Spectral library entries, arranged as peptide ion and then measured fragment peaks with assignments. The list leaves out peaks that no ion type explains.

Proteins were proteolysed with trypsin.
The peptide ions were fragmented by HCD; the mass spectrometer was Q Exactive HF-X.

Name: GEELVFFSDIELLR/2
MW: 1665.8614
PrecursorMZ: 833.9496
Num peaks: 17
120.083 10 imm. F
159.079 13 a2
175.122 16 y1
187.074 56 b2
243.139 16 internal EL
316.119 75 b3
401.210 11 a4
429.206 39 b4
500.281 16 a5
528.276 14 b5
530.340 8 y4
643.425 10 y5
758.445 10 y6
845.486 37 y7
992.557 52 y8
1139.632 100 y9
1238.692 36 y10
Match probability: 99%

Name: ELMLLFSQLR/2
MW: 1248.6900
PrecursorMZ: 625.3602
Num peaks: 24
104.055 20 imm. M
120.083 7 imm. F
175.121 13 y1
199.183 6 internal LL-CO
215.142 56 a2
217.140 18 internal LM-CO
225.127 7 b2-H2O
227.178 8 internal LL
243.137 60 b2
245.135 13 internal LM
261.161 5 internal LF
288.207 5 y2
356.170 35 b3-H2O
358.221 6 internal LML
374.179 31 b3
416.267 4 y3
459.269 5 a4
469.253 10 b4-H2O
487.265 12 b4
503.300 37 y4
650.371 100 y5
763.457 91 y6
876.544 50 y7
1007.586 33 y8
Match probability: 99%

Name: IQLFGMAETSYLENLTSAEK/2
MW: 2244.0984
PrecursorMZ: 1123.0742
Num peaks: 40
120.083 4 imm. F
129.104 2 y1-H2O
147.115 4 y1
214.158 5 a2
225.127 12 b2-NH3
233.168 5 internal LF-CO
242.153 100 b2
258.149 3 y2-H2O
261.163 4 internal LF
276.161 5 y2
318.186 10 internal LFG
336.143 3 internal FGM
347.198 7 y3
355.239 52 b3
389.223 9 internal QLF
407.181 4 internal FGMA
434.231 16 y4
446.245 4 internal QLFG
449.227 4 internal LFGM
474.314 5 a4
502.312 5 b4
535.280 20 y5
662.380 3 a6
690.376 7 b6
761.413 5 b7
762.410 18 y7
873.435 2 y8-H2O
890.456 5 b8
891.454 19 y8
1004.540 17 y9
1167.604 16 y10
1254.638 23 y11
1355.688 28 y12
1466.723 3 y13-H2O
1484.733 24 y13
1555.772 30 y14
1686.812 7 y15
1743.835 22 y16
1890.916 9 y17
2003.995 4 y18
Match probability: 99%

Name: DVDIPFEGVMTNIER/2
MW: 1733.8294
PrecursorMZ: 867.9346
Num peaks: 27
120.083 7 imm. F
175.122 7 y1
187.110 18 a2
215.106 27 b2
217.137 10 internal PF-CO
245.132 9 internal PF
249.127 4 internal FE-CO
277.122 8 internal FE
304.166 3 y2
312.124 3 b3-H2O
330.134 100 b3
374.176 9 internal PFE
415.225 7 a4
431.198 3 internal PFEG
443.218 5 b4
530.268 5 internal PFEGV
531.297 3 y4
632.346 5 y5
646.829 28 y11^2
763.387 13 y6
862.459 3 y7
919.479 18 y8
1048.525 12 y9
1195.598 8 y10
1274.648 2 y11-H2O
1275.623 3 y11-NH3
1292.649 86 y11
Match probability: 99%

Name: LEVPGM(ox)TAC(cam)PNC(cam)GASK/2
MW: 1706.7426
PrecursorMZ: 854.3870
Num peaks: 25
129.105 2 y1-H2O
147.115 3 y1
155.084 3 internal PG
215.142 8 a2
234.149 6 y2
243.137 46 b2
302.121 9 internal PGM(ox)
305.186 1 y3
342.207 6 b3
362.208 4 y4
403.171 4 internal PGM(ox)T
474.208 5 internal PGM(ox)TA
522.241 3 y5
606.751 2 y11^2
634.241 5 internal PGM(ox)TAC(cam)
651.792 25 y13-CH4SO^2
674.785 9 y13-H2O^2
683.791 100 y13^2
733.333 41 y7
893.373 15 y8
964.409 9 y9
1065.460 9 y10
1269.517 5 y12
1302.574 6 y13-CH4SO
1366.574 16 y13
Match probability: 90%

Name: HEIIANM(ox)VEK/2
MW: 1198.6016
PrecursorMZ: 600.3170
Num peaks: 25
102.057 14 imm. E
110.073 100 imm. H
129.105 94 y1-H2O
130.089 26 y1-NH3
147.115 35 y1
239.118 27 a2
249.102 21 b2-H2O
258.148 17 y2-H2O
267.113 91 b2
276.158 10 y2
362.188 24 b3-H2O
380.200 27 b3
413.204 9 b7^2
493.285 9 b4
568.318 55 parent-CH4SO^2
643.349 9 y6-CH4SO
678.361 13 b6
707.346 13 y6
756.431 12 y7-CH4SO
820.431 22 y7
825.388 9 b7
869.519 31 y8-CH4SO
933.524 39 y8
998.557 18 y9-CH4SO
1062.554 22 y9
Match probability: 99%